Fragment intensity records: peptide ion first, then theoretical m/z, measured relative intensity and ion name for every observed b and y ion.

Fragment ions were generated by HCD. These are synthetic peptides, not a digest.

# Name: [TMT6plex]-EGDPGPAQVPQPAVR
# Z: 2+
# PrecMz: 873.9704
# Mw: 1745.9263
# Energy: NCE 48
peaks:
175.119=350 y_1
274.187=50 y_2
345.224=10 y_3
359.213=260 b_1
416.234=180 b_2
442.277=190 y_4
531.261=999 b_3
570.336=10 y_5
628.314=30 b_4
667.389=190 y_6
685.335=270 b_5
766.457=30 y_7
853.425=60 b_7
894.516=10 y_8
981.484=40 b_8
1062.605=20 y_10
1119.627=20 y_11
1216.680=150 y_12

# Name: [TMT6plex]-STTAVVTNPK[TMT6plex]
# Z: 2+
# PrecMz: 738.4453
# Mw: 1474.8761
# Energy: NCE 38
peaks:
317.202=150 b_1
376.276=490 y_1
418.250=90 b_2
473.328=999 y_2
519.298=210 b_3
587.371=210 y_3
590.335=350 b_4
688.419=340 y_4
689.403=490 b_5
787.488=210 y_5
788.472=360 b_6
886.556=90 y_6
889.519=170 b_7
957.593=80 y_7
1003.562=220 b_8

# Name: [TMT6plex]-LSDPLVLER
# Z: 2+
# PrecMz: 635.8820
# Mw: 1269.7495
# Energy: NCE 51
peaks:
175.119=689 y_1
304.162=80 y_2
343.254=260 b_1
417.246=70 y_3
430.286=180 b_2
516.314=50 y_4
545.313=999 b_3
629.398=20 y_5
642.366=190 b_4
726.451=350 y_6
755.450=120 b_5

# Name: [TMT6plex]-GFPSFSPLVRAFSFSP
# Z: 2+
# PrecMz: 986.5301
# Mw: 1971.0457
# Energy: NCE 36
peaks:
116.071=110 y_1
203.103=150 y_2
287.192=659 b_1
434.260=999 b_2
531.313=60 b_3
618.345=100 b_4
659.379=240 b_10(2+)
765.413=180 b_5
768.432=100 b_12(2+)
811.948=120 b_13(2+)
852.445=480 b_6
885.482=190 b_14(2+)
928.998=460 b_15(2+)
1062.582=210 b_8
1120.615=410 y_10
1161.651=120 b_9
1207.647=220 y_11
1354.715=140 y_12
1441.747=260 y_13
1538.800=799 y_14
1685.869=60 y_15

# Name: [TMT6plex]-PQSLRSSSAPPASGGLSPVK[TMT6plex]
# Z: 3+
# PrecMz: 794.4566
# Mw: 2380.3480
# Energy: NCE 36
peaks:
286.702=130 y_3(2+)
330.218=70 y_4(2+)
376.276=729 y_1
406.253=50 b_5(2+)
415.271=60 y_6(2+)
455.282=40 b_2
475.344=130 y_2
493.285=30 b_7(2+)
536.801=160 b_8(2+)
571.343=30 y_10(2+)
572.320=280 b_9(2+)
572.397=999 y_3
619.869=749 y_11(2+)
620.846=509 b_10(2+)
655.398=50 b_4
659.429=579 y_4
669.372=170 b_11(2+)
704.891=310 b_12(2+)
748.407=210 b_13(2+)
772.513=60 y_5
776.918=180 b_14(2+)
785.936=60 y_15(2+)
805.428=529 b_15(2+)
811.499=30 b_5
829.534=120 y_6
861.970=350 b_16(2+)
886.556=240 y_7
905.486=490 b_17(2+)
964.044=30 y_18(2+)
973.588=260 y_8
985.563=50 b_7
1003.547=100 b_19(2+)
1044.625=160 y_9
1072.595=100 b_8
1141.678=340 y_10
1143.632=519 b_9
1238.731=230 y_11
1240.685=30 b_10
1408.775=50 b_12
1609.850=40 b_15

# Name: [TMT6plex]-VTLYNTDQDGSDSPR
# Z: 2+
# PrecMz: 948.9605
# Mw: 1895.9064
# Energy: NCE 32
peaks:
175.119=120 y_1
272.172=150 y_2
329.239=529 b_1
359.204=999 y_3
430.286=380 b_2
474.231=30 y_4
543.370=370 b_3
561.263=20 y_5
618.284=909 y_6
706.434=260 b_4
733.311=50 y_7
734.321=10 y_13(2+)
820.477=150 b_5
861.370=430 y_8
921.524=70 b_6
976.397=60 y_9
1036.551=360 b_7
1077.444=80 y_10
1164.610=50 b_8
1191.487=150 y_11
1279.637=280 b_9
1336.658=20 b_10
1354.551=180 y_12
1423.690=20 b_11
1467.635=100 y_13
1538.717=200 b_12
1568.682=240 y_14
1625.749=40 b_13
1722.802=20 b_14

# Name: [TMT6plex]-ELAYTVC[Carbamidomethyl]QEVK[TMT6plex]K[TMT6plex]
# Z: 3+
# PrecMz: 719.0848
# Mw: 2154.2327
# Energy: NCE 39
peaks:
359.213=999 b_1
367.270=90 y_2(2+)
376.276=819 y_1
416.805=130 y_3(2+)
472.297=539 b_2
481.326=60 y_4(2+)
543.334=669 b_3
545.355=50 y_5(2+)
625.371=100 y_6(2+)
674.905=80 y_7(2+)
706.397=390 b_4
725.429=120 y_8(2+)
733.534=220 y_2
806.960=150 y_9(2+)
807.445=490 b_5
832.602=140 y_3
842.479=120 y_10(2+)
899.021=90 y_11(2+)
906.513=220 b_6
961.645=130 y_4
1066.544=60 b_7
1249.734=90 y_6
1323.645=70 b_9

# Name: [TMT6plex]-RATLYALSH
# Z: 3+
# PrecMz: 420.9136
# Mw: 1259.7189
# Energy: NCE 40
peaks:
156.077=999 y_1
193.639=50 b_1(2+)
243.109=210 y_2
279.682=90 b_3(2+)
336.224=160 b_4(2+)
356.193=20 y_3
386.271=30 b_1
417.755=539 b_5(2+)
427.230=30 y_4
453.274=290 b_6(2+)
509.816=40 b_7(2+)
558.356=40 b_3
671.440=130 b_4
834.503=180 b_5
905.541=120 b_6

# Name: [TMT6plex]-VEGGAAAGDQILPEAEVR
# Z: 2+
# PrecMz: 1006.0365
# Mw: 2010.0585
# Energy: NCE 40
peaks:
175.119=789 y_1
274.187=999 y_2
329.239=649 b_1
403.230=80 y_3
458.281=529 b_2
474.267=569 y_4
515.303=220 b_3
572.324=420 b_4
603.310=40 y_5
643.361=749 b_5
700.362=619 y_6
714.398=709 b_6
785.435=380 b_7
813.446=200 y_7
842.457=140 b_8
926.531=110 y_8
957.484=839 b_9
1054.589=989 y_9
1085.542=619 b_10
1169.616=70 y_10
1198.627=200 b_11
1226.638=150 y_11
1297.675=160 y_12
1311.711=120 b_12
1368.712=120 y_13
1439.749=50 y_14
1496.770=70 y_15
1553.792=310 y_16
1682.834=200 y_17

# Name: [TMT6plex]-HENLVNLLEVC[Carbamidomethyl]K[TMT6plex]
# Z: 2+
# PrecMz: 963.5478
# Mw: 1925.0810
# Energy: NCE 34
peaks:
367.229=799 b_1
376.276=899 y_1
468.759=170 b_6(2+)
496.272=859 b_2
525.301=200 b_7(2+)
536.306=999 y_2
610.315=689 b_3
635.375=879 y_3
723.399=889 b_4
764.417=619 y_4
822.467=869 b_5
877.501=659 y_5
936.510=659 b_6
990.586=320 y_6
1049.594=490 b_7
1104.628=769 y_7
1162.678=430 b_8
1203.697=549 y_8
1291.721=440 b_9
1316.781=170 y_9
1390.789=240 b_10
1430.824=370 y_10
1550.820=90 b_11
1559.866=190 y_11

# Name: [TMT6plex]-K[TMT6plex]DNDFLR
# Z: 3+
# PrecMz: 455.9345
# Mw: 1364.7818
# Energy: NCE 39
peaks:
175.119=390 y_1
288.203=30 y_2
294.218=30 b_1(2+)
351.731=220 b_2(2+)
408.753=60 b_3(2+)
435.271=280 y_3
466.266=999 b_4(2+)
539.800=190 b_5(2+)
550.298=20 y_4
596.342=70 b_6(2+)
664.341=100 y_5
779.368=30 y_6

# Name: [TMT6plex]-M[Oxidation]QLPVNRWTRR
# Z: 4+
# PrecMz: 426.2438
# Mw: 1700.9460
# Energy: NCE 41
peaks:
175.119=999 y_1
309.677=30 y_4(2+)
362.209=150 y_8(3+)
377.206=719 b_1
432.268=20 y_3
444.749=40 y_6(2+)
494.283=80 y_7(2+)
505.264=470 b_2
542.810=290 y_8(2+)
599.352=20 y_9(2+)
618.348=60 y_4
663.381=20 y_10(2+)
928.512=60 b_6

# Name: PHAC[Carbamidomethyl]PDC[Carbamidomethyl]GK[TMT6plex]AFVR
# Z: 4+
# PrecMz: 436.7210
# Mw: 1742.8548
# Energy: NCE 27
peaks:
175.119=100 y_1
211.132=10 y_3(2+)
233.597=30 b_4(2+)
235.119=230 b_2
246.650=10 y_4(2+)
274.187=60 y_2
282.123=30 b_5(2+)
306.156=70 b_3
339.637=130 b_6(2+)
356.206=40 y_7(3+)
419.652=30 b_7(2+)
421.256=190 y_3
425.279=220 y_5(2+)
426.899=130 y_9(3+)
453.790=819 y_6(2+)
466.187=430 b_4
492.293=330 y_4
533.805=999 y_7(2+)
591.319=200 y_8(2+)
626.792=30 b_9(2+)
639.845=110 y_9(2+)
678.266=100 b_6